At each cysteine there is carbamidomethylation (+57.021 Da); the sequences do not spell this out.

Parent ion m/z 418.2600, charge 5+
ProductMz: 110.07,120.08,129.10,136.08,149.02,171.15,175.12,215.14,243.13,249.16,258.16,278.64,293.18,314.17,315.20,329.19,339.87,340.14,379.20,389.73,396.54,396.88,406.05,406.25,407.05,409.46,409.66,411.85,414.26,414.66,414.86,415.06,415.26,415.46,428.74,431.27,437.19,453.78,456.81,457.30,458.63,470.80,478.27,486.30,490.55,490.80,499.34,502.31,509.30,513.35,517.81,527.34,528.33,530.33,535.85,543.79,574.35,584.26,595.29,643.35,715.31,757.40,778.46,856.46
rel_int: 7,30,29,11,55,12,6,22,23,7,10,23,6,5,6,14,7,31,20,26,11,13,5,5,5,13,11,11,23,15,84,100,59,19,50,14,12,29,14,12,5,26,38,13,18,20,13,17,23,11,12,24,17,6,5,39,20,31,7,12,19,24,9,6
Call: TRLKSQLLLQKYIAQRK, probability 0.90
Elemental formula: C94H167N29O24
Calculated monoisotopic mass: 2086.2739 Da
Matched intensity: 45%
Protein match: Myosin light chain kinase 3 (MYLK3, Q32MK0)
Position in protein: 782-798
Species: Homo sapiens
Order not fixed by the main ion series: T1-R2, L3-K4, S5-Q6, Y12-I13, Q15-K17
Explained peaks: 129.10 = y_1-H2O+ | 136.08 = imm. Y | 258.16 = b_2+ | 389.73 = y_6++ | 414.26 = b_7++ | 414.66 = parent-H2O^5 | 414.86 = parent-NH3^5 | 415.06 = parent-NH3^5 isotope | 415.26 = parent-NH3^5 2nd isotope | 415.46 = parent-NH3^5 3rd isotope | 431.27 = y_3+ | 453.78 = y_7++ | 458.63 = y_11+++ | 470.80 = b_8++ | 499.34 = b_4+ | 502.31 = y_4+ | 509.30 = y_8-NH3++ | 517.81 = y_8++ | 527.34 = b_9++ | 530.33 = y_13+++ | 574.35 = y_9++ | 778.46 = y_6+

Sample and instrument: Derived from Homo sapiens. The digesting enzyme was trypsin. Dissociation method: HCD.